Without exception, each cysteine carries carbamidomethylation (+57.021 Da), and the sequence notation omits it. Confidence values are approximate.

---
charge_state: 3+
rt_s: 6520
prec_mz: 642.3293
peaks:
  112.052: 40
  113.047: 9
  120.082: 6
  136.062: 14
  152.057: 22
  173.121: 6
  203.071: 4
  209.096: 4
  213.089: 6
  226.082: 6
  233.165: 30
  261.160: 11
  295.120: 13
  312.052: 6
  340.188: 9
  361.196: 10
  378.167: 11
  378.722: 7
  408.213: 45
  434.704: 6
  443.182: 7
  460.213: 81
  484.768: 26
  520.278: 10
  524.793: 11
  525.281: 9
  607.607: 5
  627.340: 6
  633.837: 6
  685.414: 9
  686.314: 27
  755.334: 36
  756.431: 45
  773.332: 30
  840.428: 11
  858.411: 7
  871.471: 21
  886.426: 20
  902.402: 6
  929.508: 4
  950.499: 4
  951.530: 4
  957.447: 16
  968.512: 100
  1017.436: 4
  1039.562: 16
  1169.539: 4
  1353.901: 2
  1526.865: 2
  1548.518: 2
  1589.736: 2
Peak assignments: 213.09 (internal DP); 378.17 (b7-18^2); 378.72 (y7^2); 434.70 (b8-18^2); 443.18 (b4-17); 460.21 (b4); 484.77 (y9^2); 520.28 (y10^2); 685.41 (y6); 686.31 (b6); 755.33 (b7-18); 756.43 (y7); 773.33 (b7); 871.47 (y8); 886.43 (b8); 950.50 (y9-18); 957.45 (b9); 968.51 (y9); 1039.56 (y10); 1169.54 (b11)
First choice: RSTDPESIAPDAPRPTSK (probable)
Bonds covered: 8 of 17; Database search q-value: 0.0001; Measured neutral mass: 1923.966 Da; Order taken from the database: R1-D4, P5-E6, P13-K18

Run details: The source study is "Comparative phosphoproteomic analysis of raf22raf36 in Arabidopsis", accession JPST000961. The sample material stems from Arabidopsis thaliana. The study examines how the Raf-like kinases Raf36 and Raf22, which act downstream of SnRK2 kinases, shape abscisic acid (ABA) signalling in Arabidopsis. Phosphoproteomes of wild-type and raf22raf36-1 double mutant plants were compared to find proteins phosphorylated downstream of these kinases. The digestion used trypsin. Data acquired on TripleTOF 5600.